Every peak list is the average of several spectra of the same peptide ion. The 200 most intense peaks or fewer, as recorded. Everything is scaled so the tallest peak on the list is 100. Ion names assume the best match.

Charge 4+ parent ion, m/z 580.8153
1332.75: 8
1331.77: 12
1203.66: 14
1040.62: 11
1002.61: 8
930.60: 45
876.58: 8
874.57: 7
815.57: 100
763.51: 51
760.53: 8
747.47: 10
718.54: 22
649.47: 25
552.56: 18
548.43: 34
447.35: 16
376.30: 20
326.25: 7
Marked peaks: 376.30 -> y3 +TQK; 447.35 -> y4 +A; 649.47 -> y6 +TT; 763.51 -> y7 +N; 876.58 -> y8 +L; 760.53 -> b7; 1002.61 -> b9 +IE; 552.56 -> b10²⁺ +T; 1331.77 -> b12 +LD; 548.43 -> y5 or b5; 1332.75 -> b12 isotope
First choice: KYGAKPDIETLDILNTTATQK [0.99]
Chemical formula: C102H170N26O35
Monoisotopic mass: 2319.2322 Da
Share of listed intensity explained: 49%

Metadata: Source species: Zea mays. Frag. method: HCD. Fragment m/z values are accurate only to about 0.5.